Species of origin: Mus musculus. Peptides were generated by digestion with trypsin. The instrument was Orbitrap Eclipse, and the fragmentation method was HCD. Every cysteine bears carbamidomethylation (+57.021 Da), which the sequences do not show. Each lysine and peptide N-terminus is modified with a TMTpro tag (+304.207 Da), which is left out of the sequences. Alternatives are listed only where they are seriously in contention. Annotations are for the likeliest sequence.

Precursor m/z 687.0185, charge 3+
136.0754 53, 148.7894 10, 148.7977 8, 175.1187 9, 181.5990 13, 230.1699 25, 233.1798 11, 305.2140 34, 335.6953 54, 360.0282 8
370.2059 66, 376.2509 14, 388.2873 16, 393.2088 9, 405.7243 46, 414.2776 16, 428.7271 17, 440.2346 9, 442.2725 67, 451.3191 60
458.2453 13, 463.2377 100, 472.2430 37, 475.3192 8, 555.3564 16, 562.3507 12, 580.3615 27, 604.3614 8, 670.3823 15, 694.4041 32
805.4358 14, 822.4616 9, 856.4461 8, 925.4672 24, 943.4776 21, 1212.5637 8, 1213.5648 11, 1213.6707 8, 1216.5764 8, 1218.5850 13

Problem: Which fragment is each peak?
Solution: imm Y 136.0754 | whole tag 305.2140 | b_3 2+ 335.6953 | b_4 2+ 393.2088 | a_1 414.2776 | b_5 2+ 428.7271 | b_1 442.2725 | y_1 451.3191 | b_6-H2O 2+ 463.2377 | b_6 2+ 472.2430 | b_2 555.3564 | y_2-H2O 562.3507 | y_2 580.3615 | b_3 670.3823 | y_3 694.4041 | y_4-NH3 805.4358 | y_4 822.4616 | b_5 856.4461 | b_6-H2O 925.4672 | b_6 943.4776

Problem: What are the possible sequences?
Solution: HIDS[Formyl]ASMYQNEK (90%)

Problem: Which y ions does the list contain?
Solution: y1, y2, y3 and y4.

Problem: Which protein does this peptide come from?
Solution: Estradiol 17 beta-dehydrogenase 5 (Akr1c6, P70694), residues 48 to 59.

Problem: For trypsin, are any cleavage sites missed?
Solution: No, none.

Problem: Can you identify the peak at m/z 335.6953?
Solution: For m/z 335.6953, the assignment is b_3 2+: the first 3 residues (HID), charge 2+.